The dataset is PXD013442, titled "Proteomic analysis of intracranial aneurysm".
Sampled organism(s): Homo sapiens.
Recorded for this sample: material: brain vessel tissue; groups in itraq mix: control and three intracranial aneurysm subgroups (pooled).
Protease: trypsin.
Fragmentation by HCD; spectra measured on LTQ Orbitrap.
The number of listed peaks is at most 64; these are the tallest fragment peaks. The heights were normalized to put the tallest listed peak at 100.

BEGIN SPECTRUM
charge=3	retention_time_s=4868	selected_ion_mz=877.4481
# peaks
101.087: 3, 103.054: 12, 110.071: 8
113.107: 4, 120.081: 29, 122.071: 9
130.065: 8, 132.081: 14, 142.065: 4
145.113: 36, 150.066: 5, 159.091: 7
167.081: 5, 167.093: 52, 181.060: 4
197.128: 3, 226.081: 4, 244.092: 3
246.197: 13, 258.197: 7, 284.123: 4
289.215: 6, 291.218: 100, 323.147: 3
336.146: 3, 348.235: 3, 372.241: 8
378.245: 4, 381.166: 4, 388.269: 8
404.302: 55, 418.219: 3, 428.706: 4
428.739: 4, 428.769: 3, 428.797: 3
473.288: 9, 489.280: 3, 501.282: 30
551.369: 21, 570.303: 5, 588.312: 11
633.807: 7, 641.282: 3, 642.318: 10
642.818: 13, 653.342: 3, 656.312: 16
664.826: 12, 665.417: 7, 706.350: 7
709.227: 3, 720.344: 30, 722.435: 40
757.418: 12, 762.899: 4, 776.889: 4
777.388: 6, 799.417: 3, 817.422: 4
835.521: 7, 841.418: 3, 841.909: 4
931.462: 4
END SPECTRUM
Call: (itraq4)-INESTQNWH(cam)QLENIGNFIK(itraq4)
Confidence: 90%
Modified residues: an iTRAQ 4-plex tag on the N-terminus, carbamidomethylation on H9 and an iTRAQ 4-plex tag on K19
Monoisotopic mass: 2629.3492 Da
Intensity explained: 61%
Backbone bonds with an ion: 17 of 18
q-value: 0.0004
Organism: Homo sapiens
Precursor neutral mass: 2629.322 Da
Order taken from the database: T5-Q6
Assigned peaks:
110.071	imm(H)
120.081	imm(F)
159.091	imm(W)
226.081	internal NE-H2O
244.092	internal NE
258.197	b1
291.218	y1
323.147	internal H(cam)Q
372.241	b2
381.166	internal WH(cam)
404.302	y2
473.288	a3
501.282	b3
551.369	y3
570.303	b4-H2O
588.312	b4
656.312	b9^2+
665.417	y4
720.344	b10^2+
722.435	y5
757.418	y11^2+
776.889	b11^2+
777.388	b11^2+ M+1
799.417	b6-H2O
817.422	b6
835.521	y6
841.418	b12^2+
931.462	b7